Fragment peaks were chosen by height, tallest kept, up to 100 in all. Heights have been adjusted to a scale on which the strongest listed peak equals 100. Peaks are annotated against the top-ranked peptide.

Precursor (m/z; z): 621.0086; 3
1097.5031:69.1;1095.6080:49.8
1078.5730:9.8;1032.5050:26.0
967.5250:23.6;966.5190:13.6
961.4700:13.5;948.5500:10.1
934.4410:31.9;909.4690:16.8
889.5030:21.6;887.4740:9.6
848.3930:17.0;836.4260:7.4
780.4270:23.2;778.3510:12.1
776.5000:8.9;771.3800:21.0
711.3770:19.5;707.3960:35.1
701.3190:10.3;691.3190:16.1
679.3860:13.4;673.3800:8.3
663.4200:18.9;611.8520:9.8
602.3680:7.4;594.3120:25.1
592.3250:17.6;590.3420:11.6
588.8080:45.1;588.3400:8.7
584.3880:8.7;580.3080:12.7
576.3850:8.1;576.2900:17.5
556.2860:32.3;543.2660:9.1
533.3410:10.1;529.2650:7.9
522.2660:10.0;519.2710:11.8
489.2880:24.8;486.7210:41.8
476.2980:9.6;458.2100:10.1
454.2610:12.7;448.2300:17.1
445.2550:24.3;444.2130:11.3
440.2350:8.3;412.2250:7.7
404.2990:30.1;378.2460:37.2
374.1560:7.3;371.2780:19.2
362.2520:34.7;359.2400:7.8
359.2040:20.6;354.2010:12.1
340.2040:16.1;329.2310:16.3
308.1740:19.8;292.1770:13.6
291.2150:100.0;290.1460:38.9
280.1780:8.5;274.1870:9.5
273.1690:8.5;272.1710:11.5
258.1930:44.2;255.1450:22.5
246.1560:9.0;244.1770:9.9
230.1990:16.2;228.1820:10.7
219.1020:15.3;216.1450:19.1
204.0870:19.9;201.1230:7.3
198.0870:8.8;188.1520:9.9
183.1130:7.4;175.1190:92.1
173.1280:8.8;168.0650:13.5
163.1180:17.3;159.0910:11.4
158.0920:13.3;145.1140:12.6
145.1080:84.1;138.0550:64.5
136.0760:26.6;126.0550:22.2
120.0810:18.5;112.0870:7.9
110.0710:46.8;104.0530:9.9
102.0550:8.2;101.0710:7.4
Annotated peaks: 291.2150 [y1+], 362.2520 [y2+], 576.3850 [y4+], 663.4200 [y5+], 776.5000 [y6+], 246.1560 [b1+], 576.2900 [b4+], 691.3190 [b5+], 778.3510 [b6+], 458.2100 [b7++], 486.7210 [b8++], 543.2660 [b9++], 274.1870 [y1-NH3+], 280.1780 [y4-NH3++], 110.0710 [H immonium], 145.1080 [tag ion]
Plausible peptides:
- [iTRAQ4plex]-TGC[Carbamidomethyl]IDSHGLISTIAK[iTRAQ4plex] (prob. 99%)
Modifications: an iTRAQ 4-plex tag on the N-terminus, carbamidomethylation on C3 and an iTRAQ 4-plex tag on K15 | Calculated monoisotopic mass: 1860.0019 Da | Mass error: +1.1 ppm | Bonds covered: 11 of 14 | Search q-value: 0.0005 | From protein: EF-hand calcium-binding domain-containing protein 3 (Efcab3, Q80X60) | Location: 62-76 | Species: Mus musculus | Observed mass: 1860.004 Da

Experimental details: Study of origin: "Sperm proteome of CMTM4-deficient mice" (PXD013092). The material is from Mus musculus. Sample details: material: sperm; itraq mix: Cmtm4 knockout and wild type. Digestion of the proteins employed trypsin. The instrument was Q Exactive.